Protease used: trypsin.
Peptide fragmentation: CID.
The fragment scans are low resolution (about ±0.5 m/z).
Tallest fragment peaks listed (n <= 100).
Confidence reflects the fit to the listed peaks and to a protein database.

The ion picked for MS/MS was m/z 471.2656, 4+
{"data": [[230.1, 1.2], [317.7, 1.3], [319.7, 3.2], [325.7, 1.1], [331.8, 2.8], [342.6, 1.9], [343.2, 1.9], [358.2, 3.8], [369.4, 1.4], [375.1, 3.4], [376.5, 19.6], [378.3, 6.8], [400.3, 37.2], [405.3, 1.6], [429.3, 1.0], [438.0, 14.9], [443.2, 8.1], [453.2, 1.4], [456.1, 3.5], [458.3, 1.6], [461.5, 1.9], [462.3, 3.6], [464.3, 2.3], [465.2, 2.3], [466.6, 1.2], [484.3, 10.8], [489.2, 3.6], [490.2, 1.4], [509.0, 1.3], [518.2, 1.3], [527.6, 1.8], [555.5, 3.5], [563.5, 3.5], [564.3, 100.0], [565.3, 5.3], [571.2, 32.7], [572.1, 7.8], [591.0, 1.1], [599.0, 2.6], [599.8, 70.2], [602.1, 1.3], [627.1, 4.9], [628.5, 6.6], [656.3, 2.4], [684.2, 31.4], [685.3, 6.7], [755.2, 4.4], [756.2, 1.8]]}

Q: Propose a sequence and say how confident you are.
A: (tmt)-ILDIAC(cam)W(diox)VHHK(tmt)
Confidence in the match: 0.90

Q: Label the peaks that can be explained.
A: 375.1 y4 2+ | 484.3 y5 2+ | 564.3 y6 2+ | 376.5 y6 3+ | 599.8 y7 2+ | 400.3 y7 3+ | 456.1 b2 | 571.2 b3 | 684.2 b4 | 755.2 b5 | 378.3 b5 2+ | 358.2 y1-H2O | 438.0 y8 3+ or b2-H2O | 572.1 b3 13C | 756.2 b5 13C

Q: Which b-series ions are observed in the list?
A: b2, b3, b4 and b5.

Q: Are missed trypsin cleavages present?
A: Zero.

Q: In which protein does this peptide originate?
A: Cathepsin D (Ctsd, P18242), residues 112 to 122.